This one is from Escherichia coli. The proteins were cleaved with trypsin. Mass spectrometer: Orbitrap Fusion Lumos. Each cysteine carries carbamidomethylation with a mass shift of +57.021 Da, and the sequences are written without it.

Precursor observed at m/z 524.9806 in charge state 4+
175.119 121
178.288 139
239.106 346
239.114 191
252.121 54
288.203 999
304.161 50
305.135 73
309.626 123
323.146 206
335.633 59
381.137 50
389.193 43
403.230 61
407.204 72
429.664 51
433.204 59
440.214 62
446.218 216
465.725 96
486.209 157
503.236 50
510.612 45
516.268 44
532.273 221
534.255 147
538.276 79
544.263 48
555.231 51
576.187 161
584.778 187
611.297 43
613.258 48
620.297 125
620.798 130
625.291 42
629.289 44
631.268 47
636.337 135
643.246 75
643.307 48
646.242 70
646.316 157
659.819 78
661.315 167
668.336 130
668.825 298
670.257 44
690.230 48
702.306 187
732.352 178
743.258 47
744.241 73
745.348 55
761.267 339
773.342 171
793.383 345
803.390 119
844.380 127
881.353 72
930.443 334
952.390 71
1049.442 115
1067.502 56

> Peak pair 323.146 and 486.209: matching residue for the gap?
The gap is 163.063, which matches tyrosine (Y), residue mass 163.063.

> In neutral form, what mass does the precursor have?
That works out to 2095.893 Da: (m/z − 1.00728) × 4.

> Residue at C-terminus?
R = arginine.

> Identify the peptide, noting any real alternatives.
ANHYCDPATHHFNEDIR
Estimated probability: 0.99

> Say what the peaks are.
y2+ at 288.203 | y6+ at 793.383 | b6+ at 761.267 | y7+ at 930.443 | y11++ at 668.825 | y4+ at 532.273 | y11+++ at 446.218 | b3+ at 323.146 | internal-TH at 239.114 | y9++ at 584.778 | internal-HYCD at 576.187 | b4+ at 486.209 | y5+ at 646.316 | y8++ at 534.255 | y10++ M+1 at 620.798 | y10++ at 620.297 | y1+ at 175.119 | y7++ at 465.725 | y11-H2O++ at 659.819 | b3-H2O+ at 305.135 | b6-NH3+ at 744.241 | internal-PATH at 407.204 | b5+ at 646.242 | y3+ at 403.230 | y8+ at 1067.502 | b7++ at 429.664 | b6++ at 381.137 | internal-PATHH at 544.263 | b6-H2O+ at 743.258 | y5-NH3+ at 629.289 | y10-H2O++ at 611.297

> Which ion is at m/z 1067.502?
The peak at m/z 1067.502 comes from y8+, that is, the last 8 residues (HHFNEDIR), charge 1+.

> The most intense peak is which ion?
The peak at m/z 288.203 comes from y2+, that is, the last 2 residues (IR), charge 1+.